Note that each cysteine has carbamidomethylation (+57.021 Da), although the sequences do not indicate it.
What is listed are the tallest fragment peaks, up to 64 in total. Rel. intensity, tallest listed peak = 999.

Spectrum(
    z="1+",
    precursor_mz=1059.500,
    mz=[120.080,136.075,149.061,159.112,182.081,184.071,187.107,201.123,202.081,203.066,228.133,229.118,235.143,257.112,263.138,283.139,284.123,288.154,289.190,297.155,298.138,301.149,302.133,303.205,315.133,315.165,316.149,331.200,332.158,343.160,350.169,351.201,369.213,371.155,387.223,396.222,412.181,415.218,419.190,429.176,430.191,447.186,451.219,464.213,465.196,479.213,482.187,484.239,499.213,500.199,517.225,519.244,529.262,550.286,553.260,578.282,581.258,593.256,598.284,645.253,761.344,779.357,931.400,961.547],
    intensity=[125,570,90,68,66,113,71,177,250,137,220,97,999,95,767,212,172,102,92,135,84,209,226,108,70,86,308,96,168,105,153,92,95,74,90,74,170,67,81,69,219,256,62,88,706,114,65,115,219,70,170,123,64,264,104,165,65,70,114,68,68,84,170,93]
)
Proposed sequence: YVSDINSVY - very strong, 99%
Monoisotopic mass: 1058.4920 Da
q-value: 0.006
Source protein: Inhibitor of Bruton tyrosine kinase (IBTK, Q9P2D0)
Location: 490-498
Precursor neutral mass: 1058.493 Da
Residues the ladder does not order: Y1-V2, N6-S7
Fragment annotation: 182.081 y1, 263.138 b2, 350.169 b3, 465.196 b4, 578.282 b5, 779.357 b7, 464.213 y4-H2O, 447.186 b4-H2O, 761.344 b7-H2O, 235.143 a2, 550.286 a5, 283.139 int(NSV-H2O), 284.123 int(VSD-H2O), 297.155 int(INS-H2O), 298.138 int(SDI-H2O), 301.149 int(NSV), 302.133 int(VSD), 315.165 int(INS), 316.149 int(SDI), 343.160 int(DIN), 415.218 int(VSDI), 430.191 int(SDIN), 136.075 imm Y

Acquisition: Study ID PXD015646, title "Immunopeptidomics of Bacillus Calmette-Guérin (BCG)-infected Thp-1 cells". Conditions of this sample: organism: Homo sapiens infected with Mycobacterium bovis BCG; strain: THP-1; material: macrophage-like cells (PMA-differentiated); treatment: infection with BCG-GFP; extract: HLA class I-bound peptides (W6/32 immunoprecipitation); fraction: pooled odd HPLC fractions. Was there a digestion step? No, the peptides were measured without protease treatment. Instrument used: Orbitrap Fusion Lumos.